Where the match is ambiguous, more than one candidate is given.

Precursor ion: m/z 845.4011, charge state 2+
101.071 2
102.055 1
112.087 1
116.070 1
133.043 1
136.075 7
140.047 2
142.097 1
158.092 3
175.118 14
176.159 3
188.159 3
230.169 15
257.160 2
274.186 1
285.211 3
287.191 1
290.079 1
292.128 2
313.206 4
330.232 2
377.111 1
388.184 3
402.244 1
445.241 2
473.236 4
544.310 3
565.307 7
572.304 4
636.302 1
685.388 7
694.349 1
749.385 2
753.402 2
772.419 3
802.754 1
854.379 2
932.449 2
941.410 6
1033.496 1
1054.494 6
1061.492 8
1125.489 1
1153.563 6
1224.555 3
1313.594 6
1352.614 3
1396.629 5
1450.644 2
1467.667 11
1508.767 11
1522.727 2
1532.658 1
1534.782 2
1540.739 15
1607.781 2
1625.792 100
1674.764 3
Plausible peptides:
* [+229.1629]-M[+15.9949]C[+57.0215]VLSC[+57.0215]EYQVR (prob. 0.99)
Formula: C67[13C]4H117N18[15N]O22S3
Precursor error: -0.6 ppm
Share of listed intensity explained: 39%
Bonds covered: 10 of 10
Observed mass: 1688.788 Da
Fragment annotation: y1+ (175.12), y2+ (274.19), y3+ (402.24), y4+ (565.31), y5+ (694.35), y6+ (854.38), y7+ (941.41), y8+ (1054.49), y9+ (1153.56), y10+ (1313.59), b3+ (636.30), b4+ (749.39), b7+ (1125.49), y1-NH3+ (158.09), y2-NH3+ (257.16), b2-CH4SO+ (473.24), b3-CH4SO+ (572.30), b4-CH4SO+ (685.39), b5-CH4SO+ (772.42), b6-CH4SO+ (932.45), b7-CH4SO+ (1061.49), b8-CH4SO+ (1224.56), b9-CH4SO+ (1352.61), internal-SC[+57.0215]E (377.11), imm Q (101.07), imm E (102.06), imm R-NH3 (112.09), imm C(cam) (133.04), imm Y (136.08), tag ion (230.17)

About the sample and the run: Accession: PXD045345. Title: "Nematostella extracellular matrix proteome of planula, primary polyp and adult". The sample derives from Nematostella vectensis. Conditions of this sample: material: decellularized mesoglea (extracellular matrix). Digested with trypsin. Note that the instrument was Q Exactive.